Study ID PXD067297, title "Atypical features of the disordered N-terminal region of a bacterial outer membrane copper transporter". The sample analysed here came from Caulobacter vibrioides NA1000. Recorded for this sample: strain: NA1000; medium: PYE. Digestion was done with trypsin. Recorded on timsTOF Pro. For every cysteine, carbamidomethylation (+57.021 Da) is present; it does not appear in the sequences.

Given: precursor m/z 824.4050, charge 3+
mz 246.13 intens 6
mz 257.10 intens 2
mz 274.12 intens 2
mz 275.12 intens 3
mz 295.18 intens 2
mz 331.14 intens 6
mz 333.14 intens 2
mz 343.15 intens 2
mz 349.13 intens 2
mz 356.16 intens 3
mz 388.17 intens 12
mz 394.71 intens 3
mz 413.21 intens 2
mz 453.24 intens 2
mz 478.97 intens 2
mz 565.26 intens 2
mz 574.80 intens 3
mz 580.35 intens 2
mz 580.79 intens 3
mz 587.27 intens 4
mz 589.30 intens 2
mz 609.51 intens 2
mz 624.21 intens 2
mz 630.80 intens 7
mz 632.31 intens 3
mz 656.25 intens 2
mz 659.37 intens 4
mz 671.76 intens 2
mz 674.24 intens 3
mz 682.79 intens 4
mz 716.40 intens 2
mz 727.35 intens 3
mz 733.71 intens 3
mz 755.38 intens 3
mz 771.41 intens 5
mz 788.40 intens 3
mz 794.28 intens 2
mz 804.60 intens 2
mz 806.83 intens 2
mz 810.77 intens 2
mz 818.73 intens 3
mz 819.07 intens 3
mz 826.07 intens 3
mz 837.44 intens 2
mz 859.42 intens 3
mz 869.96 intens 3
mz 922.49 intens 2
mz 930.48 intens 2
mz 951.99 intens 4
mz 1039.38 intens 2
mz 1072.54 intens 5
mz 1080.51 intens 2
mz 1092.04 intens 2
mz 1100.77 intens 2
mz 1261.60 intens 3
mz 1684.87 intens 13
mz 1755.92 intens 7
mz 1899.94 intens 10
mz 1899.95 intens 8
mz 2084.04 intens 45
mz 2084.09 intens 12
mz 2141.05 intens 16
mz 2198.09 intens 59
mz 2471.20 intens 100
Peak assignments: 2471.20 [precursor], 2198.09 [y22], 2084.04 [y20], 2141.05 [y21], 1684.87 [y15], 388.17 [b4], 1899.95 [y18], 1755.92 [y16], 630.80 [y11++], 331.14 [b3], 246.13 [a2], 659.37 [y5], 394.71 [y6++], 788.40 [y6], 818.73 [precursor-NH3+++], 930.48 [y8], 274.12 [b2], 1080.51 [b12-H2O]
Possible peptides:
1) CLGGPSGSAPITISDQAAEHIFSR, 90%
PTMs: only the fixed ones
Elemental formula: C105H167N31O36S
Theoretical neutral mass: 2470.1911 Da
Share of listed intensity explained: 69%
Bonds covered: 10 of 23
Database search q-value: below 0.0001
From protein: Serine-pyruvate aminotransferase (CCNA_02687, A0A0H3CB84)
Protein's organism: Caulobacter vibrioides
Neutral mass: 2470.193 Da